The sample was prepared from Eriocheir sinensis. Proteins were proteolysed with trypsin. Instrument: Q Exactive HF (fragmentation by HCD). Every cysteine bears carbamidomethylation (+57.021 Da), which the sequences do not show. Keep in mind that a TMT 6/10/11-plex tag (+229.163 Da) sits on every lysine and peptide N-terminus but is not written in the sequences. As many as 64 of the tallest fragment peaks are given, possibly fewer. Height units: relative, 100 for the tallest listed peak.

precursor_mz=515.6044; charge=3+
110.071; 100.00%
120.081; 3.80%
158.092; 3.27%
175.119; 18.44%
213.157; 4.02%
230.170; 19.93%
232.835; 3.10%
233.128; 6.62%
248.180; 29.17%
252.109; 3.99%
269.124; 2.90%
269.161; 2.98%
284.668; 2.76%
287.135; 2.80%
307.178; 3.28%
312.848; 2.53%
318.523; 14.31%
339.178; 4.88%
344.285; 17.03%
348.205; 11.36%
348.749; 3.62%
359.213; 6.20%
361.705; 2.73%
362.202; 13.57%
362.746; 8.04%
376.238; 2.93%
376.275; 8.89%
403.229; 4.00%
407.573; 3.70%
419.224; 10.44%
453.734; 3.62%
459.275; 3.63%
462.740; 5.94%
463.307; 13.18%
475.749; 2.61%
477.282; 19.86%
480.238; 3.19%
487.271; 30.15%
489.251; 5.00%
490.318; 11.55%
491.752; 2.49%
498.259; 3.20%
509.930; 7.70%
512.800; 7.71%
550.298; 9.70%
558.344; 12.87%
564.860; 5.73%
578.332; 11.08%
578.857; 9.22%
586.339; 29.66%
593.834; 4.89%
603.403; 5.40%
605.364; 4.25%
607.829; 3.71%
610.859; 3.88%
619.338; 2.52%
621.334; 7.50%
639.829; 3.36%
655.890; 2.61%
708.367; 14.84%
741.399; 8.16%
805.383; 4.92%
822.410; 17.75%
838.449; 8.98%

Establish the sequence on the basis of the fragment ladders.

From precursor m/z 515.6044 and charge 3+, the neutral mass comes to 1543.791 Da.

y ions: C-terminus first, starting mass water plus a proton (19.018):
y1 175.119: +156.101 = R
y3 403.229: +228.110 = tentatively D + L/I, or E + V, or M + P, order unknown
y4 550.298: +147.069 = F
y5 621.334: +71.036 = A
y6 708.367: +87.033 = S
y7 822.410: +114.043 = N
The gap from the last y ion to the whole peptide (MH+) is 722.39, which corresponds to a gap (residues unknown)

Reading the b ions from the N-terminus, with a proton (1.007) as the start:
b1 359.213: +358.206 = E with the terminal +229.16
b2 487.271: +128.058 = Q
b3 586.339: +99.068 = V

Given the precursor mass, the b ion at 586.339 and the y ion at 822.410 break bonds that are 137.06 apart: H

Putting the steps together: EQVHNSAF[228.110]R. This is not a full sequence.

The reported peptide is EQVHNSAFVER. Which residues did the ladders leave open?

228.110 Da is VE, whose residues add up to 228.111.
Whole peptide: calculated 1543.795 Da, measured 1543.791.

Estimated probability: 0.99
Explained peaks:
110.071 → imm. H
120.081 → imm. F
158.092 → y1-NH3
175.119 → y1
230.170 → intact tag
252.109 → internal HN
287.135 → y2-NH3
359.213 → b1
362.202 → b4++
403.229 → y3
419.224 → b5++
453.734 → b6-H2O++
459.275 → a2
462.740 → b6++
480.238 → y8++
487.271 → b2
489.251 → b7-H2O++
498.259 → b7++
509.930 → parent-NH3+++
550.298 → y4
558.344 → a3
586.339 → b3
621.334 → y5
708.367 → y6
805.383 → y7-NH3
822.410 → y7